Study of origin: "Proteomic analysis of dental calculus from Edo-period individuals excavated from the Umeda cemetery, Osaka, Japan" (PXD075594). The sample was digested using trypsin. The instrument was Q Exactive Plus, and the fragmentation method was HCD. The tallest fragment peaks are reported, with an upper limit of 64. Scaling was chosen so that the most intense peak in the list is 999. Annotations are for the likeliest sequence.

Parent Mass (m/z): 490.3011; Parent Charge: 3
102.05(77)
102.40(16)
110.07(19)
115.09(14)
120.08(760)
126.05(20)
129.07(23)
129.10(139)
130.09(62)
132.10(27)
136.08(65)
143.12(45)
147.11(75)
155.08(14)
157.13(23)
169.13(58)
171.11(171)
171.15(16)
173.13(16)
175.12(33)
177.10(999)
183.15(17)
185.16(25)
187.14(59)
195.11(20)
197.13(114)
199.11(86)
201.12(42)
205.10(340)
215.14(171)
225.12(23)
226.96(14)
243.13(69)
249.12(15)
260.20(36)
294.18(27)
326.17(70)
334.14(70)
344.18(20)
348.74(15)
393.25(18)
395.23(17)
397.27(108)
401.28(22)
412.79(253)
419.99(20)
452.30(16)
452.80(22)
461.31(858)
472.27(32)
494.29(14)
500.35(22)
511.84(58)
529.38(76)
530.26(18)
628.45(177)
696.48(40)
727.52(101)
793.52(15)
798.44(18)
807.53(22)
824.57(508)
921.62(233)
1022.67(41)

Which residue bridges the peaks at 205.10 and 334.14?
The distance between the peaks is 129.04, which fits the residue mass of glutamate (E), 129.04.

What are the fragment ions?
  147.11 y1 +K
  260.20 y2 +L
  529.38 y4 +LR
  628.45 y5 +V
  727.52 y6 +V
  824.57 y7 +P
  412.79 y7^2
  921.62 y8 +P
  461.31 y8^2
  1022.67 y9 +T
  511.84 y9^2
  205.10 b2 +GF
  334.14 b3 +E
  129.10 y1-18
  130.09 y1-17
  452.80 y8-17^2
  530.26 b5-18
  177.10 a2
  169.13 int(PV-28)
  171.11 int(TP-28)
  187.14 int(IT-28)
  195.11 int(PP)
  197.13 int(PV)
  199.11 int(TP)
  215.14 int(IT)
  225.12 int(EI-18)
  243.13 int(EI)
  294.18 int(PPV)
  326.17 int(EIT-18)
  344.18 int(EIT)
  393.25 int(PPVV)
  395.23 int(TPPV)
  102.05 immonium E
  120.08 immonium F

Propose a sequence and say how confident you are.
GFEITPPVVLRLK
Estimated confidence: 0.99

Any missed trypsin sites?
Count: 1. Location: after R11.

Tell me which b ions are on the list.
b2 and b3.

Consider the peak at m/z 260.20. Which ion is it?
m/z 260.20 is y2: the last 2 residues (LK), charge 1+.